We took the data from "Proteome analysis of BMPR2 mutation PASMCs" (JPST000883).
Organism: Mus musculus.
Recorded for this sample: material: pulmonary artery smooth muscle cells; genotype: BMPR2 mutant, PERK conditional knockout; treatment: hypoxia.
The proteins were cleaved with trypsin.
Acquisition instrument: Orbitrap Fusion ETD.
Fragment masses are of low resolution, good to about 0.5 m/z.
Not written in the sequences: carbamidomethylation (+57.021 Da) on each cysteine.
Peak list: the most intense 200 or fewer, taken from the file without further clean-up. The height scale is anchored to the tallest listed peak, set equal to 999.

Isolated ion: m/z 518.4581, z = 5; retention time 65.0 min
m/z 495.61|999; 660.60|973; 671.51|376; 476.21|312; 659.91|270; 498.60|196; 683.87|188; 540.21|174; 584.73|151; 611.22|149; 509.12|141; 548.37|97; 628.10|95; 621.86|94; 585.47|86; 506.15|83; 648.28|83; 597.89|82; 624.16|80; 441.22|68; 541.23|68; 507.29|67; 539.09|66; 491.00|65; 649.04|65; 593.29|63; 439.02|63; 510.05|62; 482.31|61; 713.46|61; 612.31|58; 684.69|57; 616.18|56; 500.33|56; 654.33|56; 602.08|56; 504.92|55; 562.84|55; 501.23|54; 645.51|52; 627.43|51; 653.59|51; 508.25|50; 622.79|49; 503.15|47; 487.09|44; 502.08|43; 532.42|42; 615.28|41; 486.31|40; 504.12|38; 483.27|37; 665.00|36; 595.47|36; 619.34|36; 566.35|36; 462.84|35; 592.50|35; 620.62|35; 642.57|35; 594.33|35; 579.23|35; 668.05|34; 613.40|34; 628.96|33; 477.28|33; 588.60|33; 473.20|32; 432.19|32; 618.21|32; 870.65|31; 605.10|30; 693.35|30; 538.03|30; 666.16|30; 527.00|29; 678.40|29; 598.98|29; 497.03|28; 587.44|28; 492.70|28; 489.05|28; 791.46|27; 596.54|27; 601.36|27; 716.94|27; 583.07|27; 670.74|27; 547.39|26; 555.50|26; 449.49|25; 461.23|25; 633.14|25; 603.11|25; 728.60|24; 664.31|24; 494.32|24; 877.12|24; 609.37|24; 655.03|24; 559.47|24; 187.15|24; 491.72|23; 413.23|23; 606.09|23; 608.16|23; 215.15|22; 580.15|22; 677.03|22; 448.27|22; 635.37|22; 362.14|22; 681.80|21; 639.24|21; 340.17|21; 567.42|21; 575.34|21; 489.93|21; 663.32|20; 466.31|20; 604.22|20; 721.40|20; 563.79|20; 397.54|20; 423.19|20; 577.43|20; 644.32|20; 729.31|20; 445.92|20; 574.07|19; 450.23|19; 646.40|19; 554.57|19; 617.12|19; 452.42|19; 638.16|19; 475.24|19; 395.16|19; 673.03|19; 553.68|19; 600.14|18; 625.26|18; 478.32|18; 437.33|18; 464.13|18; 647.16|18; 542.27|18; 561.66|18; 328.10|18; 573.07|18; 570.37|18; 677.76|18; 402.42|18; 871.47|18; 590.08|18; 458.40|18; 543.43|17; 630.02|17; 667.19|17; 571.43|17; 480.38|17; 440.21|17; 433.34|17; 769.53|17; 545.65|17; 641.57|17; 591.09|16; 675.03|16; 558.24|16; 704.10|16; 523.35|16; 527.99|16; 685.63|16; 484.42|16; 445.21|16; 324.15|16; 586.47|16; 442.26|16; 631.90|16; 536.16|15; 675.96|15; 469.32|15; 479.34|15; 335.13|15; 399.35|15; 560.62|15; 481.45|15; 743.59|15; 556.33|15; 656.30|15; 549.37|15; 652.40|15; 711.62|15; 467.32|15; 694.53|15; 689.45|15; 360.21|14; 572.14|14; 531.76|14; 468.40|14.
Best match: TPEIVAPESAHAAFDKAAHYFGMK
Conf.: very strong
Theoretical neutral mass: 2587.2529 Da | Precursor error: +0.5 ppm | Bond coverage: 3 of 23 | Source protein: Sphingosine-1-phosphate lyase 1 (Sgpl1, Q8R0X7) | Location: 232-255 | Protein's organism: Mus musculus | Stretches of unproven order: T1-I4, P7-K24
Annotation:
- b4, 441.22
- b4 M+1, 442.26
- b5, 540.21
- b5 M+1, 541.23
- y16 3+ or y10 2+, 584.73
- b6, 611.22
- b6 M+1, 612.31
- y18 3+, 659.91
- y19 3+, 683.87